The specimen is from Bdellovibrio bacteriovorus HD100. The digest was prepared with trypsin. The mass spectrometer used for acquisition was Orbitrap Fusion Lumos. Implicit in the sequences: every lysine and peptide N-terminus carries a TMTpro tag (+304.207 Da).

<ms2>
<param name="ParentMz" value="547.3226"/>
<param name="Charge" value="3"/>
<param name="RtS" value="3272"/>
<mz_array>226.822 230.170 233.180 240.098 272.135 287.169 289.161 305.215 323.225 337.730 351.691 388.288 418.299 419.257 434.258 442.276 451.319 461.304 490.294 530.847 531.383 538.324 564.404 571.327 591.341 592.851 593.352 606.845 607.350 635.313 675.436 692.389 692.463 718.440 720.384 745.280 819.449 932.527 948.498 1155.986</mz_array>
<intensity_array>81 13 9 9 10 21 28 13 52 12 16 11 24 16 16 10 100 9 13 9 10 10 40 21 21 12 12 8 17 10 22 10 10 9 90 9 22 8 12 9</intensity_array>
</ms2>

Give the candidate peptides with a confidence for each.
NATEVEQLK
Probability: 99%
Also possible: none in contention

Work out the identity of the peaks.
{"305.22": "whole tag", "419.26": "b1", "451.32": "y1", "490.29": "b2", "564.40": "y2", "591.34": "b3", "675.44": "y3-17", "692.39": "a4", "692.46": "y3", "720.38": "b4", "819.45": "b5", "948.50": "b6"}

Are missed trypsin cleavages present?
There are none.

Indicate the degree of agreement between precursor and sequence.
Calculated m/z: 547.3219; error: +1.3 ppm.